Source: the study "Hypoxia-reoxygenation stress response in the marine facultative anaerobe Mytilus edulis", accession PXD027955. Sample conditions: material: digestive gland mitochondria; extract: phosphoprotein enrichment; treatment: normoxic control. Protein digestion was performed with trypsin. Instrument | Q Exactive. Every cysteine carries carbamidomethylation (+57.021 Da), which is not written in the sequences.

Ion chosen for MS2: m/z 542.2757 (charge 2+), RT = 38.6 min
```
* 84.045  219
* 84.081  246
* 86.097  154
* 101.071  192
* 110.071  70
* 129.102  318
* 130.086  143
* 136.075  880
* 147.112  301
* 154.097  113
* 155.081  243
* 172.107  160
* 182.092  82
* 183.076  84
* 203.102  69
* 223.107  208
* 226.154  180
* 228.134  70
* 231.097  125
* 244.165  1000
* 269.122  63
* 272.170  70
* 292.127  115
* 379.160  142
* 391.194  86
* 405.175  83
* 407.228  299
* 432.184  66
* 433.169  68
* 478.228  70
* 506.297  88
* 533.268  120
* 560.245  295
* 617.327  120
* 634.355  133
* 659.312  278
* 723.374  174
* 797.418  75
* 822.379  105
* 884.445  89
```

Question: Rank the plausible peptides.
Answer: {"QASYQVYPK": "99%"}

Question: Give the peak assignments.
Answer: y1 = 147.11 | y2 = 244.17 | y3 = 407.23 | y4 = 506.30 | y5 = 634.36 | y6 = 797.42 | y7 = 884.45 | y1-H2O = 129.10 | y1-NH3 = 130.09 | y2-H2O = 226.15 | y5-NH3 = 617.33 | b2-H2O = 182.09 | b2-NH3 = 183.08 | b3-H2O = 269.12 | b4-H2O = 432.18 | b4-NH3 = 433.17 | b5-H2O = 560.25 | b6-H2O = 659.31 | b7-H2O = 822.38 | a1 = 101.07 | a2 = 172.11 | p-H2O++ = 533.27 | int(QV) = 228.13 | int(YQ) = 292.13 | int(SYQ) = 379.16 | int(YQV) = 391.19 | int(SYQV) = 478.23 | Q-NH3 immonium = 84.05 | K-NH3 immonium = 84.08 | Y immonium = 136.08